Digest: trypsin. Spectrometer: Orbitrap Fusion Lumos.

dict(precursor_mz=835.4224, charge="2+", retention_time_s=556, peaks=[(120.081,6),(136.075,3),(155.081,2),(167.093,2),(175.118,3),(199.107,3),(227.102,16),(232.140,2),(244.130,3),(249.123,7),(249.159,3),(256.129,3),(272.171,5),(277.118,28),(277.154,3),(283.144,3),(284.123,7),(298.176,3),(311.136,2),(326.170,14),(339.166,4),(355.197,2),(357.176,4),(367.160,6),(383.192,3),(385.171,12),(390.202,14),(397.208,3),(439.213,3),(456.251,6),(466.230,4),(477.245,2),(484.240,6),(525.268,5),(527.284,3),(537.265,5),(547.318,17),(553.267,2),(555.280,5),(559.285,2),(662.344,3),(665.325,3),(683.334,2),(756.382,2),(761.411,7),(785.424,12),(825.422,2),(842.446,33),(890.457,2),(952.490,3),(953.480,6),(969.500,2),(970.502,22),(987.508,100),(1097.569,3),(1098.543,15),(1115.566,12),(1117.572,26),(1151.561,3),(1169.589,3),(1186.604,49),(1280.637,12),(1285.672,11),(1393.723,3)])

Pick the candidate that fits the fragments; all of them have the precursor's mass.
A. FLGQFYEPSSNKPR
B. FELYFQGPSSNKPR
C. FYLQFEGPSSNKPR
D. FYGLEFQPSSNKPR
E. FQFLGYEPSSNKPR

B; FELYFQGPSSNKPR.

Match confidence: 0.99
Annotated peaks: 175.118 [y1]; 272.171 [y2]; 785.424 [y7]; 842.446 [y8]; 970.502 [y9]; 1117.572 [y10]; 559.285 [y10++]; 1280.637 [y11]; 1393.723 [y12]; 277.118 [b2]; 390.202 [b3]; 553.267 [b4]; 825.422 [y8-NH3]; 952.490 [y9-H2O]; 953.480 [y9-NH3]; 477.245 [y9-NH3++]; 249.123 [a2]; 525.268 [a4]; 120.081 [Imm-F]; 136.075 [Imm-Y]